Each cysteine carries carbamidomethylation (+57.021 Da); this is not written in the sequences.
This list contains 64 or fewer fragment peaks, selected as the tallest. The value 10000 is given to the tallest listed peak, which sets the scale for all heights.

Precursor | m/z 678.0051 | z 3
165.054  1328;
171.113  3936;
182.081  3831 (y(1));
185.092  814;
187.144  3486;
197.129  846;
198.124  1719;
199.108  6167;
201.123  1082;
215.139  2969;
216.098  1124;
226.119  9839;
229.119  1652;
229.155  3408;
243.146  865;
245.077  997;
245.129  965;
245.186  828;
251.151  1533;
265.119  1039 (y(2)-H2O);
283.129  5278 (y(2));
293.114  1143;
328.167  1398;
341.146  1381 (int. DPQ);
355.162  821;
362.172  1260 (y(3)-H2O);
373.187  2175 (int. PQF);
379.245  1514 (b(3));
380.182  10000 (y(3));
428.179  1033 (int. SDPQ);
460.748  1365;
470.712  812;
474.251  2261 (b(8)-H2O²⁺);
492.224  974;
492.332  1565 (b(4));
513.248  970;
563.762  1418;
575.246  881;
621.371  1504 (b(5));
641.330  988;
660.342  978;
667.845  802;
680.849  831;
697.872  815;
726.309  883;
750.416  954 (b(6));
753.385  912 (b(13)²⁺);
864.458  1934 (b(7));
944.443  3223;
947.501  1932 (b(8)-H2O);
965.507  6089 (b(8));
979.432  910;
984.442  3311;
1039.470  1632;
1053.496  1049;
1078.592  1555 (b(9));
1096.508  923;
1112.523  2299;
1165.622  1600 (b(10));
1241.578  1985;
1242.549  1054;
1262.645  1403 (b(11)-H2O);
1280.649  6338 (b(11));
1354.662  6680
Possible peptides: {"KIHIEENTLSDPQFPTY": "99%"}
Theoretical neutral mass: 2030.9949 Da
Error: -0.7 ppm
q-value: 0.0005
Protein: Uncharacterized protein (CELE_F08F8.9, Q95ZV9)
Taxon: Caenorhabditis elegans
Neutral mass: 2030.993 Da
Specificity: one end was not made by the enzyme

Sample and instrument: The sample is from Caenorhabditis elegans. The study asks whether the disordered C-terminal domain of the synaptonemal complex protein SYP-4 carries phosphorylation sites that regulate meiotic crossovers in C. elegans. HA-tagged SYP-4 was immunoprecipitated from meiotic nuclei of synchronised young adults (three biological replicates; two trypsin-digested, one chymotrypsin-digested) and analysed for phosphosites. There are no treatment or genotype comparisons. Sample conditions: strain: syp-4::ha(ie29); gfp::cosa-1(meIs8); genotype: HA-tagged SYP-4, GFP-tagged COSA-1; material: meiotic nuclei from germline; time: young adult (48 hours after L1); medium: peptone-enriched nematode growth medium with E. coli OP50; treatment: bait: anti-HA antibody (SYP-4::HA); extract: anti-HA immunoprecipitation, in-gel digestion. Digestion was done with chymotrypsin.